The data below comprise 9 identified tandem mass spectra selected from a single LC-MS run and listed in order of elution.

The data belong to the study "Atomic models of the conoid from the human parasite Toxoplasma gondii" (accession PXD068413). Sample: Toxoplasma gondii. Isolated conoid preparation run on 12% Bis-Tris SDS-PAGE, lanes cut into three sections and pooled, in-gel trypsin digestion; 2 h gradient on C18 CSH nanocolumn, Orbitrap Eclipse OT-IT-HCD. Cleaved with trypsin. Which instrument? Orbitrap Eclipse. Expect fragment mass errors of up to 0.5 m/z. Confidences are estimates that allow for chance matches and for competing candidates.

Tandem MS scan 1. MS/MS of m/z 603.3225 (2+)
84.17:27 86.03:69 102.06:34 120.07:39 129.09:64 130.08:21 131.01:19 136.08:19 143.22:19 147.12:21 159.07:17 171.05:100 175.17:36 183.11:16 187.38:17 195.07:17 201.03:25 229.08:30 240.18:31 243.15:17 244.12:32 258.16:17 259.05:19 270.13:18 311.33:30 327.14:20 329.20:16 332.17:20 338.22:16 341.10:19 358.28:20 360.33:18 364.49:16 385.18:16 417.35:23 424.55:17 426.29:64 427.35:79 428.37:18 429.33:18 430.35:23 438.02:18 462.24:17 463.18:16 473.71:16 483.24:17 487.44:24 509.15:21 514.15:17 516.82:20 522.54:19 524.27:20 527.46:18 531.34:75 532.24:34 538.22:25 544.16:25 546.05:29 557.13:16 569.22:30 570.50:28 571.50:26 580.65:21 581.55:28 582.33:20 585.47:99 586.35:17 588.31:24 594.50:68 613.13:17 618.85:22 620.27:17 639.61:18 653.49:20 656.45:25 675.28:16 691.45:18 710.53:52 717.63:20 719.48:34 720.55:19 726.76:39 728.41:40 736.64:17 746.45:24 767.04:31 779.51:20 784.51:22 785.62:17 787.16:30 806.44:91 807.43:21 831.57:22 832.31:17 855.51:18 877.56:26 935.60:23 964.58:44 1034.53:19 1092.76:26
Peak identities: 147.12 is y1 | 531.34 is y5 | 719.48 is y7 | 360.33 is y7 2+ | 806.44 is y8 | 877.56 is y9 | 964.58 is y10 | 1092.76 is y12 | 171.05 is b2 | 329.20 is b4 | 487.44 is b6 | 675.28 is b8 | 129.09 is y1-H2O | 311.33 is b4-H2O | 143.22 is a2 | 594.50 is prec-H2O 2+ | 532.24 is y5 13C | 720.55 is y7 13C | 807.43 is y8 13C
Proposed peptide: LGASASSTPLSSK
Confidence in the match: confident
Modifications: none | Molecular formula: C50H88N14O20 | Mass error: +0.4 ppm | Bonds covered: 8 of 12 | Protein: Hydrolase, NUDIX family protein (TGME49_227450, S8GFM7)

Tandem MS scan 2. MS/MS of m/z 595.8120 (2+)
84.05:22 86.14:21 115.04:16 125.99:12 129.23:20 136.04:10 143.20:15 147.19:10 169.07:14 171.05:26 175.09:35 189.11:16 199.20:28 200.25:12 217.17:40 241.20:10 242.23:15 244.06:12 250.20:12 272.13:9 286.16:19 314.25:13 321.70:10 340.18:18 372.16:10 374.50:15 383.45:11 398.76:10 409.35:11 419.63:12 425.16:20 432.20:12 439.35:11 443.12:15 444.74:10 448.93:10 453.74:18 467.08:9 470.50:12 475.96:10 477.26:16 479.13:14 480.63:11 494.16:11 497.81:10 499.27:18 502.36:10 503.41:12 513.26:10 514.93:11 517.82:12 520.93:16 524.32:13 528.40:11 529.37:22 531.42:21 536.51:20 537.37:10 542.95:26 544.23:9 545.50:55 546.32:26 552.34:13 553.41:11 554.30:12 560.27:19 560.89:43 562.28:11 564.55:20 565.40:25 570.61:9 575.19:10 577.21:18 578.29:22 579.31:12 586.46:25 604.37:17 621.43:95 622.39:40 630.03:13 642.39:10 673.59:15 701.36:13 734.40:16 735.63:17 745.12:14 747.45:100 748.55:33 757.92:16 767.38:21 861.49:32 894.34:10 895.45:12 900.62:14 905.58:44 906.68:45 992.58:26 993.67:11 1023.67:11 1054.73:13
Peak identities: 175.09 is y1 | 524.32 is y4 | 621.43 is y5 | 734.40 is y6 | 905.58 is y8 | 992.58 is y9 | 545.50 is y10 2+ | 199.20 is b2 | 286.16 is b3 | 604.37 is y5-NH3 | 552.34 is b6-H2O | 86.14 is imm(L/I) | 622.39 is y5 13C | 993.67 is y9 13C
Proposed peptide: TPSGNLPVYSR
Confidence in the match: confident
Modifications: none | Molecular formula: C52H83N15O17 | Mass error: +0.3 ppm | Bonds covered: 7 of 10 | Protein: Large ribosomal subunit protein mL49 (TGME49_246000, A0A125YX92)

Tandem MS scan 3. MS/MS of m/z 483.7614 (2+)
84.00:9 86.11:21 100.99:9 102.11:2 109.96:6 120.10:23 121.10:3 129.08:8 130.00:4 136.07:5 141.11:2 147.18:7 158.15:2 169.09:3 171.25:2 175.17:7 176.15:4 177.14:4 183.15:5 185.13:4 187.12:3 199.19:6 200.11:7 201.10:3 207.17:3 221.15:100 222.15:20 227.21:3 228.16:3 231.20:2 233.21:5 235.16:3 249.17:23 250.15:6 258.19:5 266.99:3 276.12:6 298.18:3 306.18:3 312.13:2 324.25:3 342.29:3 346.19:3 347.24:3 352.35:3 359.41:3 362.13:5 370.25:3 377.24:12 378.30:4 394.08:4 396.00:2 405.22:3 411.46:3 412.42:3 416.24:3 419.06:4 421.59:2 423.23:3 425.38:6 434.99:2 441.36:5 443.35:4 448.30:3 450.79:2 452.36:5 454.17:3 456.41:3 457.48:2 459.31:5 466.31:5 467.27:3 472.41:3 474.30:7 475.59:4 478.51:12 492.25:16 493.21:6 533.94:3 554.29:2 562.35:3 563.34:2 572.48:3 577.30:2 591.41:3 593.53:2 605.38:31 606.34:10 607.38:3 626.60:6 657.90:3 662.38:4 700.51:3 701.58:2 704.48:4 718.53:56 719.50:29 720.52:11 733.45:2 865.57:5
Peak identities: 147.18 is y1 | 276.12 is y2 | 377.24 is y3 | 492.25 is y4 | 605.38 is y5 | 718.53 is y6 | 865.57 is y7 | 249.17 is b2 | 258.19 is y2-H2O | 474.30 is y4-H2O | 231.20 is b2-H2O | 221.15 is a2 | 86.11 is imm(L/I) | 120.10 is imm(F) | 493.21 is y4 13C | 606.34 is y5 13C | 719.50 is y6 13C
Proposed peptide: TFLLDTEK
Confidence in the match: confident
Modifications: none | Molecular formula: C44H71N9O15 | Mass error: +1.3 ppm | Bonds covered: 7 of 7 | Protein: Uncharacterized protein (TGME49_226290, S8GFA6)

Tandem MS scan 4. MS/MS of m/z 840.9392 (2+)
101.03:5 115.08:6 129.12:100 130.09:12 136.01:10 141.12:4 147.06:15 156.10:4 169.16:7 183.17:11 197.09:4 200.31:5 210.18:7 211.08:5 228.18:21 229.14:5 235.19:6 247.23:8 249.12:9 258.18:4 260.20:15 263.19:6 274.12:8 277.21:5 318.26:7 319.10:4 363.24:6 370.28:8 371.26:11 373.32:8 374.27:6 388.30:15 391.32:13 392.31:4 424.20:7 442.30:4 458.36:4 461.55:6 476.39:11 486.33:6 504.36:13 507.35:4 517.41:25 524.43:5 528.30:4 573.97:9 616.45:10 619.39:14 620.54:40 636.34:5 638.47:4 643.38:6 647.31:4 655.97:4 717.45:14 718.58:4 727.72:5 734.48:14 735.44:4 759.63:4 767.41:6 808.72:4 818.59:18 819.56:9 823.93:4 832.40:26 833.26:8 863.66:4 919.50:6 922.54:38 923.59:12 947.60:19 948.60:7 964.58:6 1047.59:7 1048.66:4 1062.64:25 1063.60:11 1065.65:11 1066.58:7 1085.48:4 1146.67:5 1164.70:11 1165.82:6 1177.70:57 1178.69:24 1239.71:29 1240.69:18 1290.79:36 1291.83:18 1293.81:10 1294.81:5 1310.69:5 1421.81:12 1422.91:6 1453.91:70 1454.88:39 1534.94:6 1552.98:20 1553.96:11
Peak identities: 147.06 is y1 | 260.20 is y2 | 388.30 is y3 | 517.41 is y4 | 616.45 is y5 | 818.59 is y7 | 947.60 is y8 | 1062.64 is y9 | 1177.70 is y10 | 1290.79 is y11 | 1453.91 is y12 | 1552.98 is y13 | 228.18 is b2 | 391.32 is b3 | 504.36 is b4 | 619.39 is b5 | 734.48 is b6 | 863.66 is b7 | 964.58 is b8 | 1065.65 is b9 | 1164.70 is b10 | 1293.81 is b11 | 1421.81 is b12 | 129.12 is y1-H2O | 370.28 is y3-H2O | 371.26 is y3-NH3 | 210.18 is b2-H2O | 373.32 is b3-H2O | 486.33 is b4-H2O | 1047.59 is b9-H2O | 1146.67 is b10-H2O | 200.31 is a2 | 363.24 is a3 | 476.39 is a4 | 717.45 is y6 or b6-NH3 | 136.01 is imm(Y) | 392.31 is b3 13C | 735.44 is b6 13C | 819.56 is y7 13C | 948.60 is y8 13C | 1063.60 is y9 13C | 1066.58 is b9 13C | 1165.82 is b10 13C | 1178.69 is y10 13C | 1291.83 is y11 13C | 1294.81 is b11 13C | 1422.91 is b12 13C | 1454.88 is y12 13C | 1553.96 is y13 13C
Proposed peptide: KVYLDDETTVEQLK
Confidence in the match: confident
Modifications: none | Molecular formula: C74H121N17O27 | Mass error: +1.2 ppm | Bonds covered: 13 of 13 | Protein: Uncharacterized protein (TGME49_260180, A0A125YTD8)

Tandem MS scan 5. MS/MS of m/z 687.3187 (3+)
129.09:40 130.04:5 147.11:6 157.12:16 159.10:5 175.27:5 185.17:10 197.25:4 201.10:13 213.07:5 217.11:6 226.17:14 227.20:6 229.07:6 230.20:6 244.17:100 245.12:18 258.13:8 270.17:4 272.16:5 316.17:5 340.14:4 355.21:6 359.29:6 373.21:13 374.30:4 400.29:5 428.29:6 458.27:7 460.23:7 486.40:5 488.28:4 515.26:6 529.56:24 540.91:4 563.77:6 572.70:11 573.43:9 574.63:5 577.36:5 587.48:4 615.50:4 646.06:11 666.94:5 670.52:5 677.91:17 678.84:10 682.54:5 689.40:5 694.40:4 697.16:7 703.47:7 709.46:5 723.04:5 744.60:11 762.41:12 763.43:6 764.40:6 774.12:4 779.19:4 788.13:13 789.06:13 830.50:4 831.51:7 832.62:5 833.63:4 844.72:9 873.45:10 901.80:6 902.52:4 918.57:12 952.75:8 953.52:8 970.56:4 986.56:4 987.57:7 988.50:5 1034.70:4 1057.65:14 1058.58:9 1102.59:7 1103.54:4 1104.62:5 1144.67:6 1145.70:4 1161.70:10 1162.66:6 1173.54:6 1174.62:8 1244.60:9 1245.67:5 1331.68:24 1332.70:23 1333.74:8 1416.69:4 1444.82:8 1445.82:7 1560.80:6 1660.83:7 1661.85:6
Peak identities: 147.11 is y1 | 244.17 is y2 | 359.29 is y3 | 873.45 is y8 | 986.56 is y9 | 1416.69 is y13 | 744.60 is y14 2+ | 788.13 is y15 2+ | 844.72 is y16 2+ | 157.12 is b2 | 258.13 is b3 | 373.21 is b4 | 486.40 is b5 | 573.43 is b6 | 830.50 is b9 | 226.17 is y2-H2O | 355.21 is b4-H2O | 458.27 is a5 | 129.09 is a2 or y1-H2O | 374.30 is b4 13C
Proposed peptide: GVTDISAADDELDDGRADPK
Confidence in the match: confident
Modifications: none | Molecular formula: C83H134N24O37 | Mass error: +0.0 ppm | Bonds covered: 12 of 19 | Protein: Phytanoyl-CoA dioxygenase (PhyH) superfamily protein (TGME49_313970, S8EXT4)

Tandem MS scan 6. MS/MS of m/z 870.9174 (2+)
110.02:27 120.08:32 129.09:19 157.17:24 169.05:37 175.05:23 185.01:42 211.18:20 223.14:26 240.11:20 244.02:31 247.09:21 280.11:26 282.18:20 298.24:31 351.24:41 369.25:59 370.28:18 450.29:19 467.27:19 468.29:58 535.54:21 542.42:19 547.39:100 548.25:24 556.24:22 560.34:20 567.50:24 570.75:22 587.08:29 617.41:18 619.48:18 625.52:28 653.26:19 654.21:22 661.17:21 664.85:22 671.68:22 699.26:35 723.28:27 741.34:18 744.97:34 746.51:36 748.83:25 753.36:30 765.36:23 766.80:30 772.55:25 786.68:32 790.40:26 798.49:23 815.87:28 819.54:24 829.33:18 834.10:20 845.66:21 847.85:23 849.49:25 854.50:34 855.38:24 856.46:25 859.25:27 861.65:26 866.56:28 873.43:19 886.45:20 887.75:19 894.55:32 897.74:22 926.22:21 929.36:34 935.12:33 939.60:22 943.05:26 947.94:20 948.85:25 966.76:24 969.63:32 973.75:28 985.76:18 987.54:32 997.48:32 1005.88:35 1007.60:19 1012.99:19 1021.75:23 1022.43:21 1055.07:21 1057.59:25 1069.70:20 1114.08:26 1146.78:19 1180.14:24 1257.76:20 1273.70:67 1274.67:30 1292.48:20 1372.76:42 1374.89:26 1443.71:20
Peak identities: 351.24 is y3 | 547.39 is y5 | 854.50 is y8 | 969.63 is y9 | 1273.70 is y12 | 1372.76 is y13 | 1443.71 is y14 | 185.01 is b2 | 298.24 is b3 | 369.25 is b4 | 468.29 is b5 | 772.55 is b8 | 129.09 is y1-H2O | 157.17 is a2 | 450.29 is y4 or b5-H2O | 120.08 is imm(F) | 370.28 is b4 13C | 548.25 is y5 13C | 1274.67 is y12 13C
Proposed peptide: SPLAVGC(cam)SDGSYPVFGK
Confidence in the match: confident
Modifications: carbamidomethylation on C7 | Molecular formula: C77H117N19O25S | Mass error: +0.8 ppm | Bonds covered: 8 of 16 | Protein: Uncharacterized protein (TGME49_234270, S8GEH3)

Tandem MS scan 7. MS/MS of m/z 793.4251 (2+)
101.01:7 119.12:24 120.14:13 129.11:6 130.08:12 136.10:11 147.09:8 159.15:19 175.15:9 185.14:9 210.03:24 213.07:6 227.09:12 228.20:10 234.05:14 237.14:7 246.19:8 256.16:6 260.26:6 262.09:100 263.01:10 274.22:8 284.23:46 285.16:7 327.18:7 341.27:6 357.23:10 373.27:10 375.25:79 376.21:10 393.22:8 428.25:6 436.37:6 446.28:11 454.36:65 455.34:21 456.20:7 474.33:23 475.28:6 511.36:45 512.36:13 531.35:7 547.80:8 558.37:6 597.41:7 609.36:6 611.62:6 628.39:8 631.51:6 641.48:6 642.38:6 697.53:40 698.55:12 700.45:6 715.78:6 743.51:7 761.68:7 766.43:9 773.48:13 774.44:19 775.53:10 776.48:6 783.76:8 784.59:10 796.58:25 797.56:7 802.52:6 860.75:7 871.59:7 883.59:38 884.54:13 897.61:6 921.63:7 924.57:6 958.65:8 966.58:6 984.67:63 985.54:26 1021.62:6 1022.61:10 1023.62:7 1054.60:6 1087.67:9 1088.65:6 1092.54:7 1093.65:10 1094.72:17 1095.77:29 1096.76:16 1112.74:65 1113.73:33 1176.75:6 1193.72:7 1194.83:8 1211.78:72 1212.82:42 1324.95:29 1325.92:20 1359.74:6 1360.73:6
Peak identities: 147.09 is y1 | 260.26 is y2 | 454.36 is y4 | 511.36 is y5 | 697.53 is y6 | 796.58 is y7 | 883.59 is y8 | 984.67 is y9 | 1112.74 is y10 | 1211.78 is y11 | 1324.95 is y12 | 262.09 is b2 | 375.25 is b3 | 474.33 is b4 | 129.11 is y1-H2O | 130.08 is y1-NH3 | 436.37 is y4-H2O | 966.58 is y9-H2O | 1094.72 is y10-H2O | 1095.77 is y10-NH3 | 1193.72 is y11-H2O | 1194.83 is y11-NH3 | 357.23 is b3-H2O | 773.48 is b7-NH3 | 871.59 is b8-H2O | 234.05 is a2 | 446.28 is a4 | 784.59 is prec-H2O 2+ | 159.15 is imm(W) | 376.21 is b3 13C | 455.34 is y4 13C | 475.28 is b4 13C | 512.36 is y5 13C | 698.55 is y6 13C | 797.56 is y7 13C | 884.54 is y8 13C | 985.54 is y9 13C | 1096.76 is y10-NH3 13C | 1113.73 is y10 13C | 1212.82 is y11 13C | 1325.92 is y12 13C
Proposed peptide: TC(cam)IVQTSVWGPPIK
Confidence in the match: confident
Modifications: carbamidomethylation on C2 | Molecular formula: C72H116N18O20S | Mass error: +1.4 ppm | Bonds covered: 11 of 13 | Protein: SAG-related sequence SRS20A (SRS20A, S8FBM7)

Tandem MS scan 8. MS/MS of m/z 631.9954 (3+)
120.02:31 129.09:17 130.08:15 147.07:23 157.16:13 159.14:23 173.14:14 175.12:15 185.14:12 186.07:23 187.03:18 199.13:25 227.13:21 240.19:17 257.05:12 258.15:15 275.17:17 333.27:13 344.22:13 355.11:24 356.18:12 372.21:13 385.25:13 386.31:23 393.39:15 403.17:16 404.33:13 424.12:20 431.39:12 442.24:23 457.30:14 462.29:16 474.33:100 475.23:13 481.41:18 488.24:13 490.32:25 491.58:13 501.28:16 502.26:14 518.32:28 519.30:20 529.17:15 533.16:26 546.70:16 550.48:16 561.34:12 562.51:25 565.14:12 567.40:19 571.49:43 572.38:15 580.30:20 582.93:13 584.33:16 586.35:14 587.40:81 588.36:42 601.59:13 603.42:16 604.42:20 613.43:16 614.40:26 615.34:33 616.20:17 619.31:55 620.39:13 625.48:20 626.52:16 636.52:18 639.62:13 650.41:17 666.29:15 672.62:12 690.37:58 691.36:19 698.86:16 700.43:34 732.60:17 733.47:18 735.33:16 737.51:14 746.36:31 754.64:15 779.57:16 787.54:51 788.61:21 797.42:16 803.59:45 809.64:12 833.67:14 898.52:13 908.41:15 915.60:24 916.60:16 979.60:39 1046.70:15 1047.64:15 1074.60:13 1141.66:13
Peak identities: 147.07 is y1 | 275.17 is y2 | 474.33 is y4 | 587.40 is y5 | 700.43 is y6 | 787.54 is y7 | 915.60 is y8 | 1141.66 is y10 | 571.49 is y10 2+ | 372.21 is b4 | 666.29 is b6 | 979.60 is b9 | 490.32 is b9 2+ | 746.36 is b14 2+ | 385.25 is y3-H2O | 457.30 is y4-NH3 | 240.19 is b3-H2O | 501.28 is b5-H2O | 159.14 is a2 | 120.02 is imm(F) | 475.23 is y4 13C | 788.61 is y7 13C | 916.60 is y8 13C
Proposed peptide: VSANFFSPEQSLIAQQK
Confidence in the match: confident
Modifications: none | Molecular formula: C85H132N22O27 | Mass error: +0.6 ppm | Bonds covered: 11 of 16 | Protein: Kinesin heavy chain, putative (TGME49_273560, A0A125YU28)

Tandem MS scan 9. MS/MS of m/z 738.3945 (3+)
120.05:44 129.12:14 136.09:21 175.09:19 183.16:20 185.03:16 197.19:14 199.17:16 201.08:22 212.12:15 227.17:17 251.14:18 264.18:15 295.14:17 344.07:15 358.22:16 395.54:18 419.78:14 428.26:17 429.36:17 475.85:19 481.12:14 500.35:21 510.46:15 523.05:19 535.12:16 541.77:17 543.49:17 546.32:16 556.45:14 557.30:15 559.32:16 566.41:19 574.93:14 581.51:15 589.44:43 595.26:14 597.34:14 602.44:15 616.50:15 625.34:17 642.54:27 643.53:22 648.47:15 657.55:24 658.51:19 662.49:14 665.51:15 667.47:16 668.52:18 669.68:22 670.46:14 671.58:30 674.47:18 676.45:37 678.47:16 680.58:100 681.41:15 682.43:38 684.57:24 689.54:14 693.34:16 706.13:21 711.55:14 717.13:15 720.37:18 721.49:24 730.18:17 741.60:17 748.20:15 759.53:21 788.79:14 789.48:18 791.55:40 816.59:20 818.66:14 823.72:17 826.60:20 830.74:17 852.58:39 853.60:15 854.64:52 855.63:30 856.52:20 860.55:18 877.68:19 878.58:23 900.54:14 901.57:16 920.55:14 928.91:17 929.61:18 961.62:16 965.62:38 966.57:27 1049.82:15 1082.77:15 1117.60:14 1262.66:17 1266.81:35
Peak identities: 589.44 is y5 | 676.45 is y6 | 791.55 is y7 | 878.58 is y8 | 965.62 is y9 | 1262.66 is y12 | 680.58 is y13 2+ | 854.64 is b9 | 668.52 is b14 2+ | 860.55 is y8-H2O | 852.58 is b18-H2O 2+ | 826.60 is a9 | 120.05 is imm(F) | 855.63 is b9 13C | 966.57 is y9 13C
Proposed peptide: LPSPFLAGAPPSLSSDSPFLGR
Confidence in the match: fairly confident
Modifications: none | Molecular formula: C102H157N25O30 | Mass error: +4.0 ppm | Bonds covered: 7 of 21 | Protein: Uncharacterized protein (TGME49_226350, S8G5Z4)